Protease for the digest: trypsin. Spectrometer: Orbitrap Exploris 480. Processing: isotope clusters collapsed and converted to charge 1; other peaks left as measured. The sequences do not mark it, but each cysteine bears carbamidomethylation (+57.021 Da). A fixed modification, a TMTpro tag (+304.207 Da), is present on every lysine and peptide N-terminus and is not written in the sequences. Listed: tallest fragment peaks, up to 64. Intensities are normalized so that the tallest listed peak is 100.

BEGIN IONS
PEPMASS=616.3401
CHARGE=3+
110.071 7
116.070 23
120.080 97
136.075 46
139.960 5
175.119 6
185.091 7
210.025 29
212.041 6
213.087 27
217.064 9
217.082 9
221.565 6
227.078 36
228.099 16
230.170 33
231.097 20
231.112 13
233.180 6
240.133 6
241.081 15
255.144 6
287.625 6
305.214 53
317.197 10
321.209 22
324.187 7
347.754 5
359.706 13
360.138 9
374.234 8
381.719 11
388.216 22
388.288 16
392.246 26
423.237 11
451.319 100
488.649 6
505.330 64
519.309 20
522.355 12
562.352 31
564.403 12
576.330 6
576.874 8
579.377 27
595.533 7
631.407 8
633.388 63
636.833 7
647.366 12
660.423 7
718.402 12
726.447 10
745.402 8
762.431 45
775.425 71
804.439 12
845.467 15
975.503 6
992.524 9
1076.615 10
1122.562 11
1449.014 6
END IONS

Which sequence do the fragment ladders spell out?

Precursor: m/z 616.3401; charge: 3+; neutral mass: 1845.998 Da.

Reading the y ions from the C-terminus, with water plus a proton (19.018) as the start:
y1 451.319: +432.301 = K(+304.21)
y2 579.377: +128.058 = Q
y3 726.447: +147.070 = F
How far from the last y ion to MH+? 1120.56 = a gap of unknown composition

From the N-terminus, the b series, with one proton (1.007) as its origin:
b1 392.246: +391.239 = S with the terminal +304.21
b2 505.330: +113.084 = L/I
b3 633.388: +128.058 = Q
b4 762.431: +129.043 = E
b6 992.524: +230.093 = possibly E + T, or M + V

Joining the ladders at b 992.524 and y 726.447: 129.04 = E

Sequence with mass gaps: SLQE[230.093 Da]EFQK. Any L could be I.

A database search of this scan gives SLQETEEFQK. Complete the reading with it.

230.093: TE, 230.090 by calculation
Whole peptide: calculated 1845.997 Da, measured 1845.998.

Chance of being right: 99%
Annotation: {"451.319": "y1", "579.377": "y2", "726.447": "y3", "392.246": "b1", "505.330": "b2", "633.388": "b3", "762.431": "b4", "992.524": "b6", "562.352": "y2-17", "745.402": "b4-17", "845.467": "b5-18", "975.503": "b6-17", "213.087": "ET-18 internal", "231.097": "ET internal", "360.138": "ETE internal", "120.080": "immonium F", "305.214": "tag ion"}